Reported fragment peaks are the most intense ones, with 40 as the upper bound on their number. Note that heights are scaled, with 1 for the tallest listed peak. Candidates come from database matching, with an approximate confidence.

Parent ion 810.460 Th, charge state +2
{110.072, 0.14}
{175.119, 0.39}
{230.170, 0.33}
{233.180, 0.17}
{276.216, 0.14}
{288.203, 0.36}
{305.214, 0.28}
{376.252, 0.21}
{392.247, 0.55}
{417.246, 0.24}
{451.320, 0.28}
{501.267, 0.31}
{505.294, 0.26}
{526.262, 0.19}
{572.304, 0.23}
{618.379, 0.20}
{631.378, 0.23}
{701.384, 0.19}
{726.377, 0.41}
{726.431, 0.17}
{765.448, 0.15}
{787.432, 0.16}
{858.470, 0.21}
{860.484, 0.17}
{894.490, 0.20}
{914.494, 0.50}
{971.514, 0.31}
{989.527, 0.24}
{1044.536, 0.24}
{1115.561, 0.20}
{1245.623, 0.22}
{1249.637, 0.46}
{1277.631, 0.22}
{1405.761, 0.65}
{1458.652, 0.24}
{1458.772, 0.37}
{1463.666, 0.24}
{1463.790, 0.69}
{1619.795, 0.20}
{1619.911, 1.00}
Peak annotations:
mz,ion
305.214,tag ion
376.252,b1
451.320,y1
505.294,b2
618.379,b3
726.431,y4
765.448,b4
894.490,b5
1619.911,p
Top hit: (tmtpro)-AELFETSSK(tmtpro)
Estimated confidence: 90%
Modified residues: a TMTpro tag on the N-terminus and a TMTpro tag on K9 | Formula: C60[13C]14H120N12[15N]4O23 | Monoisotopic mass: 1618.9063 Da | Share of listed intensity explained: 23% | Bonds covered: 6 of 8 | Organism: Python bivittatus | Observed mass: 1618.905 Da | Residues the ladder does not order: T6-S8

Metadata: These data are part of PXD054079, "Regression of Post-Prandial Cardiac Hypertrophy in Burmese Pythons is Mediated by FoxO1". Sampled organism(s): Python bivittatus. Conditions of this sample: material: heart ventricle tissue; mixed: pooled feeding timepoints (TMT multiplex). Digest: trypsin. Data were collected on Q Exactive HF-X. Processing: isotope clusters collapsed and converted to charge 1; other peaks left as measured.